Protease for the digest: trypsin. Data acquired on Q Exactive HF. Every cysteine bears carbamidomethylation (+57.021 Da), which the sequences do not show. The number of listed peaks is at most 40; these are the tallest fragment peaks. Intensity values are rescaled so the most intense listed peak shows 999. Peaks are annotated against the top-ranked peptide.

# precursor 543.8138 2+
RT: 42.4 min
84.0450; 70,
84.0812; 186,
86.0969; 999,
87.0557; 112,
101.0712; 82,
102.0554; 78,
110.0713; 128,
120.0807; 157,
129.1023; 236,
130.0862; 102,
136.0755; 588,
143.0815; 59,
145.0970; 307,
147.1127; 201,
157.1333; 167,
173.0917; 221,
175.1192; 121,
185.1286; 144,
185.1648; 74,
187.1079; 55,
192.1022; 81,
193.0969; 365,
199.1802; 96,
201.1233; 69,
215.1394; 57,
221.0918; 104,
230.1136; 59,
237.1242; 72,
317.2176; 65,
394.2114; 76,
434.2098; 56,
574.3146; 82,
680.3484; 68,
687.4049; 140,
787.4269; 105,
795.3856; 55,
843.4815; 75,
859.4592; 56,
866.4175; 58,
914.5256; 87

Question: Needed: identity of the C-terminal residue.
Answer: Lysine, symbol K.

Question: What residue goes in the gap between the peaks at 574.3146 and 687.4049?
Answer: Peak-to-peak difference 113.0903; matches leucine or isoleucine (L/I), residue mass 113.0841.

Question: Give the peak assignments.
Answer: 147.1127 y_1+; 317.2176 y_3+; 574.3146 y_6+; 687.4049 y_7+; 843.4815 y_9+; 914.5256 y_10+; 173.0917 b_2+; 129.1023 y_1-H2O+; 130.0862 y_1-NH3+; 145.0970 a_2+; 84.0812 imm. K-NH3; 86.0969 imm. L/I

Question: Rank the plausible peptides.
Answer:
  TAAGVLAAN(+0.98)GIK (very likely, 95%)

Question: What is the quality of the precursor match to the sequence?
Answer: From the calculated m/z, 543.8113, an error of +4.6 ppm follows.

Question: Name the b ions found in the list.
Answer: b2.

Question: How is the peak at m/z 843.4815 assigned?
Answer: m/z 843.4815, ion y_9+, the last 9 residues (GVLAANGIK), charge 1+.